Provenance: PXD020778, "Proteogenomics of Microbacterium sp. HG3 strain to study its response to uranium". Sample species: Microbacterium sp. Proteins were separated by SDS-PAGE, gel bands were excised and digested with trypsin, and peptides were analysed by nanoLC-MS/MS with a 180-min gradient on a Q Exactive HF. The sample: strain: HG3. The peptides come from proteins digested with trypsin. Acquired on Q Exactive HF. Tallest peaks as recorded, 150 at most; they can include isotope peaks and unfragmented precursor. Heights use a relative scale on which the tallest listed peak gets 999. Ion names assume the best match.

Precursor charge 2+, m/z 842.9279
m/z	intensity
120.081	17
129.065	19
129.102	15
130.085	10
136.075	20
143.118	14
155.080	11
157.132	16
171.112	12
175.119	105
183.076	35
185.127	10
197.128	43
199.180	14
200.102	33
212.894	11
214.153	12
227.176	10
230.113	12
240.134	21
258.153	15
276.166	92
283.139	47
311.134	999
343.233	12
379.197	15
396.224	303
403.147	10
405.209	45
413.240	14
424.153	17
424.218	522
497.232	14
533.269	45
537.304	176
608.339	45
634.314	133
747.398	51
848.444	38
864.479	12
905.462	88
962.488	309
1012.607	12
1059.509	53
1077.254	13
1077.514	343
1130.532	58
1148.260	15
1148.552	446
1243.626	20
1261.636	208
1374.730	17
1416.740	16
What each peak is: {"175.119": "y1+", "276.166": "y2+", "405.209": "y3+", "533.269": "y4+", "634.314": "y5+", "747.398": "y6+", "848.444": "y7+", "905.462": "y8+", "962.488": "y9+", "1077.514": "y10+", "1148.552": "y11+", "1261.636": "y12+", "1374.730": "y13+", "183.076": "b2+", "311.134": "b3+", "424.218": "b4+", "537.304": "b5+", "608.339": "b6+", "258.153": "y2-H2O+", "1059.509": "y10-H2O+", "1130.532": "y11-H2O+", "1243.626": "y12-H2O+", "155.080": "a2+", "283.139": "a3+", "396.224": "a4+", "157.132": "int LA-CO", "185.127": "int LA", "199.180": "int IL-CO", "200.102": "int AQ", "227.176": "int IL", "230.113": "int TQ", "413.240": "int ILAD"}
Peptide call: (-17.03)-QAQILADGGTITQETR
Confidence: near certain, 99%
Calculated monoisotopic mass: 1683.8428 Da; Explained intensity: 93%; Backbone bonds with an ion: 14 of 15; Source protein: Aspartyl/glutamyl-tRNA(Asn/Gln) amidotransferase subunit B (gatB, A0AAJ5VEL0)